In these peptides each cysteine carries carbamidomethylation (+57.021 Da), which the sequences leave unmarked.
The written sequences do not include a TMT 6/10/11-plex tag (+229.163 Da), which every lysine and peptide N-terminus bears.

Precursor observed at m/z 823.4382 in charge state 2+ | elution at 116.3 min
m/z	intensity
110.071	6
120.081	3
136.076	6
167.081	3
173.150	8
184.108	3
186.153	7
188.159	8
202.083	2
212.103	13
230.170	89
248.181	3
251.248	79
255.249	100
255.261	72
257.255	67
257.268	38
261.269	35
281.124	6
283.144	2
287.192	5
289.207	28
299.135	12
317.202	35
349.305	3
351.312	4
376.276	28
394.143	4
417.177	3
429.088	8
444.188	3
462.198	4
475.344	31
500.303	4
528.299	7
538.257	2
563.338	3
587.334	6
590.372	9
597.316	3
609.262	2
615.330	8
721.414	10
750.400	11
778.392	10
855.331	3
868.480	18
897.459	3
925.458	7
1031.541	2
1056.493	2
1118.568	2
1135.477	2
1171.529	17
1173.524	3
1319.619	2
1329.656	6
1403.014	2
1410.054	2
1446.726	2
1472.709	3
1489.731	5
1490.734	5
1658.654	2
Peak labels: Imm-F 120.081, Imm-Y 136.076, whole tag 230.170, int. PNS-H2O 281.124, a(1)+ 289.207, int. PNS 299.135, b(1)+ 317.202, y(1)+ 376.276, int. FMD 394.143, int. PNSY 462.198, y(2)+ 475.344, a(3)+ 500.303, b(3)+ 528.299, a(4)+ 587.334, y(3)+ 590.372, b(4)-H2O+ 597.316, b(4)+ 615.330, y(4)+ 721.414, a(5)+ 750.400, b(5)+ 778.392, y(5)+ 868.480, b(6)+ 925.458, y(6)+ 1031.541, b(7)+ 1056.493, y(7)+ 1118.568, b(8)+ 1171.529
Candidate: SPNSYFMDVK (confidence 99%)
Molecular formula: C69[13C]8H118N14[15N]2O21S | Share of listed intensity explained: 41% | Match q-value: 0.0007 | Stretches of unproven order: P2-N3

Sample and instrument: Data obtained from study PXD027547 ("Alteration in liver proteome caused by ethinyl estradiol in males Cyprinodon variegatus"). The sample analysed here came from Cyprinodon variegatus. Sample details: run type: fraction series; material: liver; sex: male; TMT mix: 5 ethinyl estradiol 100 ng/L pools and 5 solvent control (DMSO) pools; time: 7 days exposure. Digestion protease: trypsin. What were the spectra measured on? LTQ Orbitrap Elite.